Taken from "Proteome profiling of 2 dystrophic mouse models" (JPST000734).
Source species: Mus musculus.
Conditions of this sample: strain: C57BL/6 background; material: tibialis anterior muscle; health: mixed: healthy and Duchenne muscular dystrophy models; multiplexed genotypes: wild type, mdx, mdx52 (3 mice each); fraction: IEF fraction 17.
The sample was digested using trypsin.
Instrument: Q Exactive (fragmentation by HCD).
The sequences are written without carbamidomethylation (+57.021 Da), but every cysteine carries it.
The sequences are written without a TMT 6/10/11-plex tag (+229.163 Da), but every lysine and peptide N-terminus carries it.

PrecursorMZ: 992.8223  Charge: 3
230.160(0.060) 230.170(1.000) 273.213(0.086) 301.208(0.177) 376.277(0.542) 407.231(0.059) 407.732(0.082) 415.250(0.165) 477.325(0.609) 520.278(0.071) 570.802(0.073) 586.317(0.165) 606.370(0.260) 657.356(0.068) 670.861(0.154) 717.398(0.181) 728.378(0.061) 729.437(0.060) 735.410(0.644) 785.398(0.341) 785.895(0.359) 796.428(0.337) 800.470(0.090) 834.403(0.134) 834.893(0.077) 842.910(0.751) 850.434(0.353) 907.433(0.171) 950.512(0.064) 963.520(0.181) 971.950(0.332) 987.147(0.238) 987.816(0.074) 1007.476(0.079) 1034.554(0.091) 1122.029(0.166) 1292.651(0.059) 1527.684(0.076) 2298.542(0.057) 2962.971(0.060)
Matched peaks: 376.277 -> y1+ +K | 477.325 -> y2+ +T | 606.370 -> y3+ +E | 735.410 -> y4+ +E | 850.434 -> y5+ +D | 963.520 -> y6+ +L | 1034.554 -> y7+ +A | 1292.651 -> y9+ +EE | 301.208 -> b1+ +A | 415.250 -> b2+ +N | 586.317 -> b4+ +GN | 657.356 -> b5+ +A | 407.231 -> b6++ +R | 520.278 -> b8++ +PE | 570.802 -> b9++ +T | 670.861 -> b11++ +VT | 785.398 -> b13++ +ND | 842.910 -> b14++ +D | 907.433 -> b15++ +E | 971.950 -> b16++ +E | 1007.476 -> b17++ +A | 230.160 -> y2-H2O++ | 717.398 -> y4-H2O+ | 796.428 -> b6-NH3+ | 834.403 -> b14-NH3++ | 273.213 -> a1+ | 987.147 -> parent-NH3+++ | 230.170 -> cleaved tag | 785.895 -> b13++ iso1
Proposed peptide: ANGNARPETVTNDDEEALDEETK
Confidence in the match: confident
Elemental formula: C116[13C]8H200N32[15N]2O50; Calculated mass: 2975.4362 Da; Matched intensity: 90%; Bond coverage: 18 of 22; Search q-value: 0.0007; Taxon: Mus musculus; Measured neutral mass: 2975.445 Da